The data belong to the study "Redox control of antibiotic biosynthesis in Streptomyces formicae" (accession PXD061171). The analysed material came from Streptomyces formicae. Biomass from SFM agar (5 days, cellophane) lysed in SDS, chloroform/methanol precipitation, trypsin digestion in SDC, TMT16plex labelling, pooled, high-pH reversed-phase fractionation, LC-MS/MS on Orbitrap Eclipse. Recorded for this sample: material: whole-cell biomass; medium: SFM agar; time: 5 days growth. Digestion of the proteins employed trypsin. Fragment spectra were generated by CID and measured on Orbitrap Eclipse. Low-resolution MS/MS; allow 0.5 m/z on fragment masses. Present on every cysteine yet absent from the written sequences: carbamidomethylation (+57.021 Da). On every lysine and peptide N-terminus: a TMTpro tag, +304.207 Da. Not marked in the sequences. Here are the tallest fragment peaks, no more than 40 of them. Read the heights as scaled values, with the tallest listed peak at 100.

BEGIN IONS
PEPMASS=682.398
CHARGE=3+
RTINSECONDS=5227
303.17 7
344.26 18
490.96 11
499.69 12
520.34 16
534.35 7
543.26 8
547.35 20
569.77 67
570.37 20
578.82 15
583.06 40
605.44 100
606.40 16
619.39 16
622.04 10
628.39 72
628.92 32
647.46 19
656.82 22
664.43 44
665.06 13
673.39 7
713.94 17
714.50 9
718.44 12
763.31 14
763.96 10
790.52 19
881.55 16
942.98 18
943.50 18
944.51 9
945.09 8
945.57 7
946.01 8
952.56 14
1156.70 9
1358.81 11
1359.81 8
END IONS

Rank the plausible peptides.
RPEPPVIAYVVPTFR
Estimated probability: 0.99
Close rivals: n/a

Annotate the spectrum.
b3++ 344.26, b6++ 490.96, y4+ 520.34, b7++ 547.35, y10++ or b8++ 583.06, y5+ 619.39, b9++ 664.43, b10++ 713.94, y6+ 718.44, b11++ 763.31, y7+ or b5+ 881.55, y8+ 952.56, y12+ 1358.81, y12+ isotope 1359.81

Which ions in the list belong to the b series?
b3, b6, b7, b9, b10 and b11.

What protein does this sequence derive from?
Uncharacterized protein (KY5_0716, A0A291Q2N8), residues 1044 to 1058.